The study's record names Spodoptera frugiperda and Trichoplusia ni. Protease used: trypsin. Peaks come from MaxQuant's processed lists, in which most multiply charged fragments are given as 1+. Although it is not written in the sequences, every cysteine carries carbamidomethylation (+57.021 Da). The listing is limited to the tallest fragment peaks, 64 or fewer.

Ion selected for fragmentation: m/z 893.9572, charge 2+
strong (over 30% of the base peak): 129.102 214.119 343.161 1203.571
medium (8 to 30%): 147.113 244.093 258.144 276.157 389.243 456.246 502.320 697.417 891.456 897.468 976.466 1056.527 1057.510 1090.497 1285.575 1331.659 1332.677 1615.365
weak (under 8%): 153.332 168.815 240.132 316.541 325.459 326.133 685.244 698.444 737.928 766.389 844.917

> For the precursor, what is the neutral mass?
(m/z − 1.00728) × 2 = 1785.900 Da.

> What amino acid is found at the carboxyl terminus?
K = lysine.

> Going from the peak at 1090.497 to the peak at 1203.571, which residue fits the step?
For a gap of 113.074, the match is leucine or isoleucine (L/I), with residue mass 113.084.

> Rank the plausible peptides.
VNELKLDDNDELLEK
Match probability: 99%

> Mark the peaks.
y1-H2O (129.102), y1 (147.113), b2 (214.119), int NE (244.093), y2-H2O (258.144), y2 (276.157), b3-NH3 (326.133), b3 (343.161), y3 (389.243), b4 (456.246), y4 (502.320), b6 (697.417), y9 (1090.497), y10 (1203.571), b11 (1285.575), y11 (1331.659)

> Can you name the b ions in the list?
b2, b3, b4, b6 and b11.